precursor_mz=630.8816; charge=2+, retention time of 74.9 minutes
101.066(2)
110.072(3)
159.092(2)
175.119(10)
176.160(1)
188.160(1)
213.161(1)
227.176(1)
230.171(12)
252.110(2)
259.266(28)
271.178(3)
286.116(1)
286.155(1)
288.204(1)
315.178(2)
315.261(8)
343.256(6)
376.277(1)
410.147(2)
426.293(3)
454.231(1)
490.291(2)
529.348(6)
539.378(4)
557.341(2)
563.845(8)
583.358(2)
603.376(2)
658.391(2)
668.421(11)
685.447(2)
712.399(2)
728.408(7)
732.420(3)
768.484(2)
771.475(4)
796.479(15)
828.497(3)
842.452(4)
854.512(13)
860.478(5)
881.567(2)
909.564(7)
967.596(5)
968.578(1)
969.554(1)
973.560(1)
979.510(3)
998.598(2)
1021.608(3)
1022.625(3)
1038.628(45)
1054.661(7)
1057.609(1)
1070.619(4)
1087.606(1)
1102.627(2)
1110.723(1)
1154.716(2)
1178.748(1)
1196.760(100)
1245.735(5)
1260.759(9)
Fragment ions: 175.119 = y(1) | 230.171 = tag ion | 271.178 = y(2)-NH3 | 288.204 = y(2) | 315.261 = a(1) | 343.256 = b(1) | 426.293 = b(2)-CH4SO | 490.291 = b(2) | 529.348 = y(4) | 539.378 = b(3)-CH4SO | 603.376 = b(3) | 658.391 = y(5) | 668.421 = b(4)-CH4SO | 732.420 = b(4) | 771.475 = y(6) | 796.479 = b(5)-CH4SO | 854.512 = y(7)-CH4SO | 860.478 = b(5) | 909.564 = b(6)-CH4SO | 973.560 = b(6) | 1260.759 = parent
Best match: (+229.16)-LM(+15.99)LEQILR
P(correct): 90%
Molecular formula: C53[13C]4H102N13[15N]O15S
Calculated mass: 1259.7474 Da
Precursor mass error: +1.0 ppm
Explained intensity: 31%
Cleavages seen: 7 of 7
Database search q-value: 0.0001
Protein: UDP-glucose 4-epimerase (galE, P55180)
Location: 153-160
Protein's organism: Bacillus subtilis
Stretches of unproven order: none

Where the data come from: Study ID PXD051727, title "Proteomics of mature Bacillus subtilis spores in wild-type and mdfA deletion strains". Sample species: Bacillus subtilis PY79. Recorded for this sample: strain: PY79; material: mature spores; extract: high pH reversed-phase peptide fraction; fraction: 6. Proteolysis: trypsin. Data were collected on Orbitrap Fusion.